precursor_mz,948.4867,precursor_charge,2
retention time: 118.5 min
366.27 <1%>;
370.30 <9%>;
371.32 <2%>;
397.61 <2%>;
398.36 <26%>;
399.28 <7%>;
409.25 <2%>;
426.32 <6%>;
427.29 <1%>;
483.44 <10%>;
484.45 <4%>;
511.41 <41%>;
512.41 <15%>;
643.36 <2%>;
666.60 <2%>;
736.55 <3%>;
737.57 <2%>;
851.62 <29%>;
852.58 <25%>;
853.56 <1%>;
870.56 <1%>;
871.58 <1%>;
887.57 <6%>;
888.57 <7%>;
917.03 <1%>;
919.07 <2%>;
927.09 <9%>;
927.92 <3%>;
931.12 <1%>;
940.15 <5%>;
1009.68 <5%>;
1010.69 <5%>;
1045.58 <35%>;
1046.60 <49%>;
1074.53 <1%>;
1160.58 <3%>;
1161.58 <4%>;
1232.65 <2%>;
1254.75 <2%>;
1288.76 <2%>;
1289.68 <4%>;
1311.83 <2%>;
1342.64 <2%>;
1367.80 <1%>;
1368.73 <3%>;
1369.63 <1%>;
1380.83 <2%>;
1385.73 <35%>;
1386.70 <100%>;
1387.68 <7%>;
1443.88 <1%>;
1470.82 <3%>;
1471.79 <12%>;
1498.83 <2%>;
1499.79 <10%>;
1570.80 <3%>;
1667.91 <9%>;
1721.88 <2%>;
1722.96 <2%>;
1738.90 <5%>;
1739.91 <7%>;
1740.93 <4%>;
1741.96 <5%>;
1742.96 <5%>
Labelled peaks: {"511.41": "b3", "1045.58": "y10", "1385.73": "y14", "851.62": "b7", "398.36": "b2", "512.41": "b3 M+1", "483.44": "a3", "370.30": "a2", "399.28": "b2 M+1", "887.57": "y8", "426.32": "y4", "1009.68": "b9", "1470.82": "b13", "1368.73": "y14-NH3", "736.55": "b6", "1160.58": "y11", "1498.83": "y15", "1288.76": "y13", "409.25": "y4-NH3", "643.36": "y6", "737.57": "b6 M+1", "427.29": "y4 M+1", "1369.63": "y14-NH3 M+1"}
Peptide: [TMT6plex]-PALPGADGTPFGC[Carbamidomethyl]PPGR - confident, 99%
Modified residues: a TMT 6/10/11-plex tag on the N-terminus and carbamidomethylation on C13 | Theoretical neutral mass: 1894.9563 Da | Mass error: +1.4 ppm | Backbone bonds with an ion: 8 of 16 | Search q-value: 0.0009 | Species: Homo sapiens | Neutral mass: 1894.959 Da | Stretches of unproven order: P1-A2, G5-A6, G8-T9, P10-F11, G12-C13, P14-R17

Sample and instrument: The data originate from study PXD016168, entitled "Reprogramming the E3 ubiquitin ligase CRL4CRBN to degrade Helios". Taxon: Homo sapiens. Sample details: run type: fraction series; strain: Jurkat; material: cells; health: T-cell acute lymphoblastic leukemia cell line; time: 4 hours; tmt channels: vehicle (DMSO) x3, ALV1 1 µM, ALV2 1 µM; fraction: 21. The proteins were cleaved with trypsin. The measurements used Orbitrap Fusion Lumos as the mass spectrometer and CID for fragmentation. Fragments were measured at unit resolution, so match them within 0.5 m/z.